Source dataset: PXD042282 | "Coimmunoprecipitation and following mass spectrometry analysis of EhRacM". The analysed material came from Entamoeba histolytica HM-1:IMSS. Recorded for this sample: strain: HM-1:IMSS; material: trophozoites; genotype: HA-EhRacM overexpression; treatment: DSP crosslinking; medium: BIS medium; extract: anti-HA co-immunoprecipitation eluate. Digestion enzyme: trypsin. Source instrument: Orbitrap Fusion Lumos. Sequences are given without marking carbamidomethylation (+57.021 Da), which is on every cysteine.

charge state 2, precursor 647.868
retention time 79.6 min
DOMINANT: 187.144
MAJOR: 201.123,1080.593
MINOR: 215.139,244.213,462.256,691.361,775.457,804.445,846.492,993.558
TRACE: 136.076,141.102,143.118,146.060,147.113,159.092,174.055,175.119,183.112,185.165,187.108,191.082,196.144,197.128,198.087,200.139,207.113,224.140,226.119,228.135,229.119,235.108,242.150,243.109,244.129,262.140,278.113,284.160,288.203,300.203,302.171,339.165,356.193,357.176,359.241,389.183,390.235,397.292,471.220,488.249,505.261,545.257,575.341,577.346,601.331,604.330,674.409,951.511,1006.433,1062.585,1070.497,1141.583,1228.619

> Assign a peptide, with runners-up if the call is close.
TISFATVLSEVK
Conf.: 0.99

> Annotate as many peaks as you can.
a2 at 187.144; int. IS at 201.123; y10 at 1080.593; b2 at 215.139; y8 at 846.492; y7 at 775.457; y4 at 462.256; y9 at 993.558; y5 at 575.341; int. EV at 229.119; int. SF-CO at 207.113; y1 at 147.113; int. SF at 235.108; int. IS-H2O at 183.112; b3 at 302.171; b3-H2O at 284.160; y6 at 674.409; y10-H2O at 1062.585; b2-H2O at 197.128

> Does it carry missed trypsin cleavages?
Count: 0.

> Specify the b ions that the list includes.
b2 and b3.

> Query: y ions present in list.
y1, y4, y5, y6, y7, y8, y9 and y10.